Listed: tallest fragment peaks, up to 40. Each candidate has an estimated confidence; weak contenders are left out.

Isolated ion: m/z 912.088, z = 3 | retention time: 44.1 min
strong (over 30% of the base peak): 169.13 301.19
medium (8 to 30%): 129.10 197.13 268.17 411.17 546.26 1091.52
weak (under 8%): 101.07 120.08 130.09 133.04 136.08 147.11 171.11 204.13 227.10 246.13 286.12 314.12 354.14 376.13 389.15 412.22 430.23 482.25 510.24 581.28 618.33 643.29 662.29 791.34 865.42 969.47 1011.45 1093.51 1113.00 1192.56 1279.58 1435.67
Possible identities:
1. C[Pyro-carbamidomethyl]GIPVASQC[Carbamidomethyl]IDGTLSTPEC[Carbamidomethyl]FKEPGK (70%)
2. another sequence or form (30%)
Ion assignments:
* 101.07 = Imm-Q
* 120.08 = Imm-F
* 129.10 = y(1)-H2O
* 130.09 = y(1)-NH3
* 133.04 = Imm-C(cam)
* 147.11 = y(1)
* 204.13 = y(2)
* 268.17 = internal GIP
* 286.12 = a(3)
* 301.19 = y(3)
* 314.12 = b(3)
* 376.13 = internal SQC[Carbamidomethyl]
* 389.15 = internal C[Carbamidomethyl]ID
* 411.17 = b(4)
* 412.22 = y(4)-H2O
* 430.23 = y(4)
* 482.25 = a(5)
* 510.24 = b(5)
* 546.26 = y(9)++
* 581.28 = b(6)
* 643.29 = internal PVASQC[Carbamidomethyl]
* 791.34 = internal PEC[Carbamidomethyl]FKE
* 865.42 = y(7)
* 1091.52 = y(9)
* 1113.00 = y(20)++
* 1192.56 = y(10)

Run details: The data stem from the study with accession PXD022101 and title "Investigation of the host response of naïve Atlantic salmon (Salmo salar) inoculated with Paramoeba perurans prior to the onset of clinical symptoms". Sample origin: Salmo salar. Recorded for this sample: material: blood serum. Protein digestion was performed with trypsin. The instrument was Q Exactive, and the fragmentation method was HCD.